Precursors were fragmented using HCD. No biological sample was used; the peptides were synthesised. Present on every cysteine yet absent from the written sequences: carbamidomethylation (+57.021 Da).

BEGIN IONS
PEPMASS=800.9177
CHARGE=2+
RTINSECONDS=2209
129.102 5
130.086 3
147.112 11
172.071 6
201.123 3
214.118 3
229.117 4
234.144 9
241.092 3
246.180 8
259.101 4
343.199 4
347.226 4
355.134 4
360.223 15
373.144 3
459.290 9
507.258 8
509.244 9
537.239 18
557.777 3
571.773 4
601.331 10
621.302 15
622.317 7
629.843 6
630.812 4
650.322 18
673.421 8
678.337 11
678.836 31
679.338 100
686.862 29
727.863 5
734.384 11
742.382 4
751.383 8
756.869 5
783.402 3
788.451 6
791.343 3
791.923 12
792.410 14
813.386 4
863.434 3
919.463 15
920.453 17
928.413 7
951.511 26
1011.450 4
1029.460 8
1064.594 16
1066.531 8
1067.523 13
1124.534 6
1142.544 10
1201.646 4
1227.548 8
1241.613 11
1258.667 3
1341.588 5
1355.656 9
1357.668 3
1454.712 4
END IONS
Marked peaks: 129.102 (y1-H2O); 130.086 (y1-NH3); 147.112 (y1); 172.071 (int. NG); 201.123 (a2); 214.118 (int. VN); 229.117 (b2); 246.180 (y2); 343.199 (y3-NH3); 360.223 (y3); 459.290 (y4); 509.244 (a5); 537.239 (b5); 571.773 (b10++); 601.331 (y10++); 629.843 (y11++); 650.322 (b6); 673.421 (y6); 678.337 (b12++); 686.862 (y12++); 727.863 (b13++); 742.382 (y13-H2O++); 751.383 (y13++); 788.451 (y7); 792.410 (prec-NH3++); 813.386 (b7); 928.413 (b8); 951.511 (y8); 1011.450 (b9-H2O); 1029.460 (b9); 1064.594 (y9); 1124.534 (b10-H2O); 1142.544 (b10); 1201.646 (y10); 1241.613 (b11); 1258.667 (y11); 1355.656 (b12); 1454.712 (b13)
Likeliest peptide: VENGHIYDTIVNVK
How sure: 99%
Mods: none | Molecular formula: C71H113N19O23 | Calculated monoisotopic mass: 1599.8257 Da | Mass error: -3.0 ppm | Cleavages seen: 13 of 13